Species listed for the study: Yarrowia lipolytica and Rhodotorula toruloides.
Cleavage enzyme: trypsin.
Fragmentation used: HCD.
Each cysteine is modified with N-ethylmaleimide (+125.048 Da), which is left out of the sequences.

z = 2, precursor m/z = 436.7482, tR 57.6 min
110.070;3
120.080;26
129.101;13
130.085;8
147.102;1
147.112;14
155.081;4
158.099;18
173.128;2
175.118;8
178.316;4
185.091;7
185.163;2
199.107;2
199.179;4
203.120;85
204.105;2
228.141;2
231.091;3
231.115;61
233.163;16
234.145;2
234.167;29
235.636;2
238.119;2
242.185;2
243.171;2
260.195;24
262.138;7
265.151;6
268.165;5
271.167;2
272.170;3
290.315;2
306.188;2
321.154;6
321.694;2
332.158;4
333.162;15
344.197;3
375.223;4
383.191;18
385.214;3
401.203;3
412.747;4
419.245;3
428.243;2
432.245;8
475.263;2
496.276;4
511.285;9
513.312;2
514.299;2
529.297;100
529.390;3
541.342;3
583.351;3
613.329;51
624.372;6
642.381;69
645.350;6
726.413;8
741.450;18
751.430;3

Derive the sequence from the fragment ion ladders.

Precursor m/z = 436.7482, charge = 2+, neutral mass = 871.482 Da.

y-ion series, C-terminus onward, starting at 19.018 (water plus a proton):
y1 147.112: +128.094 = K
y2 262.138: +115.026 = D
y3 375.223: +113.085 = L/I
y4 432.245: +57.022 = G
y5 529.297: +97.052 = P
y6 642.381: +113.084 = L/I
y7 741.450: +99.069 = V
Intact peptide (MH+) less the final y ion: 131.04 = M

The b ions, taken from the N-terminus, build up from a proton (1.007):
b2 231.115: +230.108 = a gap (could be E + T, or M + V, in either order)
b3 344.197: +113.082 = L/I

The peptide matched here is MVIPGLDK; its mass is calculated as 871.484 Da. The mass differences alone cannot distinguish L from I.

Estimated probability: 99%
Fragment assignments: {"129.101": "y1-H2O", "130.085": "y1-NH3", "147.112": "y1", "155.081": "PG internal", "203.120": "a2", "231.115": "b2", "262.138": "y2", "265.151": "y5^2+", "268.165": "IPG internal", "321.694": "y6^2+", "344.197": "b3", "375.223": "y3", "383.191": "PGLD internal", "428.243": "prec-NH3^2+", "432.245": "y4", "511.285": "y5-H2O", "529.297": "y5", "624.372": "y6-H2O", "642.381": "y6", "741.450": "y7"}